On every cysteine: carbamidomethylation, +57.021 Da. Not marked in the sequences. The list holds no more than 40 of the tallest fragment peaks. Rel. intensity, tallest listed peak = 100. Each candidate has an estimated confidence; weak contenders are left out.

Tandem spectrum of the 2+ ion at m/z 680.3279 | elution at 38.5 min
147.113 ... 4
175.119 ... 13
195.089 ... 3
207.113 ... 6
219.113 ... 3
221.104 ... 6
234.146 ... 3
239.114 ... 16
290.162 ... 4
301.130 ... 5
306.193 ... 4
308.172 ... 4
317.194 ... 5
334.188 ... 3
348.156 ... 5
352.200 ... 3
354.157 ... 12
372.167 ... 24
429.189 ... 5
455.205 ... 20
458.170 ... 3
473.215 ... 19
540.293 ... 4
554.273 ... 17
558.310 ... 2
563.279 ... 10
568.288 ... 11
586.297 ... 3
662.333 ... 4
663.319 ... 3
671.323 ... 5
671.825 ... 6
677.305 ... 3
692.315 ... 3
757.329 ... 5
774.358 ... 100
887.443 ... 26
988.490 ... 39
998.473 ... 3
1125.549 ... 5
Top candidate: AYHTIPCAEAAR
Estimated probability: 99%
Mass error: +0.8 ppm
Cleavages seen: 7 of 11
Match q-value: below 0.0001
Protein: 26S proteasome non-ATPase regulatory subunit 8 (101737946, A0A8R2AKH9)
Protein positions: 194-205
Measured neutral mass: 1358.641 Da
Residues the ladder does not order: A1-Y2, C7-E9
Matched peaks: 175.119: y1, 207.113: a2, 221.104: HT-H2O internal, 239.114: HT internal, 301.130: YH internal, 317.194: y3, 334.188: HTI-H2O internal, 352.200: HTI internal, 354.157: b3-H2O, 372.167: b3, 455.205: b4-H2O, 458.170: PCAE internal, 473.215: b4, 554.273: y10-H2O++, 563.279: y10++, 568.288: b5-H2O, 586.297: b5, 671.323: precursor-H2O++, 671.825: precursor-H2O++ isotope, 677.305: y6, 757.329: y7-NH3, 774.358: y7, 887.443: y8, 988.490: y9, 1125.549: y10

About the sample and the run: Derived from Bombyx mori. Recorded for this sample: material: whole animal; time: pupa, day 3 post-pupation; stage: pupa. Cleaved with trypsin. Instrument: Orbitrap Exploris 480 (fragmentation by HCD).